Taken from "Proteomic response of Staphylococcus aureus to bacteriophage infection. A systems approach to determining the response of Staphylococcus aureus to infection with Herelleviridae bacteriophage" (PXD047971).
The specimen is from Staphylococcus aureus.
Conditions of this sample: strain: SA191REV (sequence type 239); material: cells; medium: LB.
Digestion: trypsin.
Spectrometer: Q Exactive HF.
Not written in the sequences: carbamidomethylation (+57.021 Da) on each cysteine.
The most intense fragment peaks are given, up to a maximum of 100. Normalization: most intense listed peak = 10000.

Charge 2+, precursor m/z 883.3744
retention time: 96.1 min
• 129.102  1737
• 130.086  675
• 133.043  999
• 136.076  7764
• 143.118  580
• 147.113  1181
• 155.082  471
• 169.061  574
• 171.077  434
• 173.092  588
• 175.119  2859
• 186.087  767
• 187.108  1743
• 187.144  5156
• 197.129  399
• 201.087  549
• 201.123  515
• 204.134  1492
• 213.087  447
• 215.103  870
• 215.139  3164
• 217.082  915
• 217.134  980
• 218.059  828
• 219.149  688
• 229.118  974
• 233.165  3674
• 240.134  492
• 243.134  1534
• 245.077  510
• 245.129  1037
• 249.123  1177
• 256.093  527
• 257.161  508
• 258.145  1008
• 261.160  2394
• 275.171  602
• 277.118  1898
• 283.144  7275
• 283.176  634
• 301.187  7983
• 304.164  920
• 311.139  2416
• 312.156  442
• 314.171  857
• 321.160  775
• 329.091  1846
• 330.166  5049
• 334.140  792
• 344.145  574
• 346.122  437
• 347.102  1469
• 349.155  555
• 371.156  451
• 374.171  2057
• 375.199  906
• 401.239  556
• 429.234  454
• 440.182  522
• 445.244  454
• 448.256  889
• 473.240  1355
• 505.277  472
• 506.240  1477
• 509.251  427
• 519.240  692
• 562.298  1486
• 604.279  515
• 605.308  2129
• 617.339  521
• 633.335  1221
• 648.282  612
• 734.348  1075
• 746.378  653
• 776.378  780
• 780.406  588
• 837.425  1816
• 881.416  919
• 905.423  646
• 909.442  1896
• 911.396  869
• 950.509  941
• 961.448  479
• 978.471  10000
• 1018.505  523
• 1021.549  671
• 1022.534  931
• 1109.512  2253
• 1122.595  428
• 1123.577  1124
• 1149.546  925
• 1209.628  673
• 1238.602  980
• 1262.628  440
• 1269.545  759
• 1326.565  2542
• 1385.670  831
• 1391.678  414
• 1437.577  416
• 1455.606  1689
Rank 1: YFEGCMPFEVMAER - almost certain
Calculated mass: 1764.7310 Da | Precursor mass error: +1.8 ppm | Bond coverage: 12 of 13 | Protein match: Methylenetetrahydrofolate--tRNA-(uracil-5-)-methyltransferase TrmFO (trmFO, P64234) | Precursor neutral mass: 1764.734 Da | Stretches of unproven order: Y1-F2
Interpreted peaks:
  133.043 C(cam) immonium
  136.076 Y immonium
  175.119 y1
  283.144 a2
  304.164 y2
  311.139 b2
  329.091 EGC-H2O internal
  334.140 FEG internal
  347.102 EGC internal
  374.171 PFE internal
  375.199 y3
  440.182 b3
  473.240 PFEV internal
  506.240 y4
  604.279 PFEVM internal
  605.308 y5
  734.348 y6
  881.416 y7
  961.448 y8-NH3
  978.471 y8
  1109.512 y9
  1269.545 y10
  1326.565 y11
  1455.606 y12